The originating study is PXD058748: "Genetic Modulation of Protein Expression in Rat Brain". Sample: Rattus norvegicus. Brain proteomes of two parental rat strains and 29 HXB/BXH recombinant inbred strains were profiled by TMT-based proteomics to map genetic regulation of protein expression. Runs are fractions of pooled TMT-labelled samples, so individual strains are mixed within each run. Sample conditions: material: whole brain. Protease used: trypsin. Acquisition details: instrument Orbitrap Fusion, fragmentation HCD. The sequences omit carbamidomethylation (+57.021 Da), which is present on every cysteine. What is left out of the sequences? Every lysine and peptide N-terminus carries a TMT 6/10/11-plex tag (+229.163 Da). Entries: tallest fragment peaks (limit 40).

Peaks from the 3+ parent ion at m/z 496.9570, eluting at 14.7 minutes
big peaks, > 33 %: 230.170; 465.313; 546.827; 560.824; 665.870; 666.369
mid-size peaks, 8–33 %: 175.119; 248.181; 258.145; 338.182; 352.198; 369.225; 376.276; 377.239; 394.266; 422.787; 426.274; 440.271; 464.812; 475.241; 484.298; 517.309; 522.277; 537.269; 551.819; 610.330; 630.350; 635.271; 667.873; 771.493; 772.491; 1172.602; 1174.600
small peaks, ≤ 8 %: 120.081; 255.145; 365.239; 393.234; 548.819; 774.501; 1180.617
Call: YEKPGSPPR
Probability correct: 99%
Modifications: only the fixed ones | Elemental formula: C62[13C]8H111N15[15N]2O18 | Mass error: -0.7 ppm | Backbone bonds with an ion: 6 of 8 | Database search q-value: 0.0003 | From protein: Fibronectin (Fn1, P04937) | Observed mass: 1487.849 Da
Peak annotations: 175.119 y1+; 369.225 y3+; 610.330 y6+; 484.298 y7++; 548.819 y8++; 393.234 b1+; 522.277 b2+; 440.271 b3++; 517.309 b5++; 560.824 b6++; 255.145 y2-NH3+; 352.198 y3-NH3+; 551.819 b6-H2O++; 365.239 a1+; 230.170 whole tag